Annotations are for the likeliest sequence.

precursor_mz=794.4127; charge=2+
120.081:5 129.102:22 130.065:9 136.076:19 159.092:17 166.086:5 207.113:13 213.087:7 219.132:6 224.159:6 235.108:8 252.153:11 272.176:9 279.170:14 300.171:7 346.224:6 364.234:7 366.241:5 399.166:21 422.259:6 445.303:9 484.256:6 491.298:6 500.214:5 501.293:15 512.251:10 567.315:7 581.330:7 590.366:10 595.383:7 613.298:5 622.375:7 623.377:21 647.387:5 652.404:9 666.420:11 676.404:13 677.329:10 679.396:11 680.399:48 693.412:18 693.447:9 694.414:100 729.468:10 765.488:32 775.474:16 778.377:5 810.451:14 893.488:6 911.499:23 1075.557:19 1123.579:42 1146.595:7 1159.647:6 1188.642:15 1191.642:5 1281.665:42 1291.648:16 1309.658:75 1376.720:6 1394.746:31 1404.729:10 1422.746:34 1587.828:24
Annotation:
- 166.086: y1 +F
- 279.170: y2 +I
- 677.329: y5 +PDW
- 778.377: y6 +T
- 235.108: b2 +YA
- 491.298: b4 +KK
- 590.366: b5 +V
- 647.387: b6 +G
- 810.451: b7 +Y
- 911.499: b8 +T
- 1123.579: b10 +PD
- 1309.658: b11 +W
- 1422.746: b12 +I
- 893.488: b8-H2O
- 1291.648: b11-H2O
- 1404.729: b12-H2O
- 207.113: a2
- 1281.665: a11
- 1394.746: a12
- 1587.828: parent
- 399.166: PDW internal
- 500.214: TPDW internal
- 512.251: PDWI internal
- 120.081: Imm-F
- 136.076: Imm-Y
- 159.092: Imm-W
Putative IDs: {"YAKKVGYTPDWIF": "99%"}
Modifications: none | Theoretical neutral mass: 1586.8133 Da | Error: -1.6 ppm | Matched intensity: 47% | Bonds covered: 9 of 12 | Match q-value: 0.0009 | Measured neutral mass: 1586.811 Da

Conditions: Species in the dataset: Homo sapiens and Human immunodeficiency virus 1. Experimental condition: strain: CD4.221-C*12:02; material: B lymphoblastoid cells; treatment: HIV-1 NL4-3 PolV472A infection; genotype: virus Pol V472A mutant; time: 3 days post infection; extract: HLA class I peptides (W6/32 immunoprecipitation); fraction: even fraction pool. Digestion protocol: none (no protease). Instrument used: Q Exactive HF.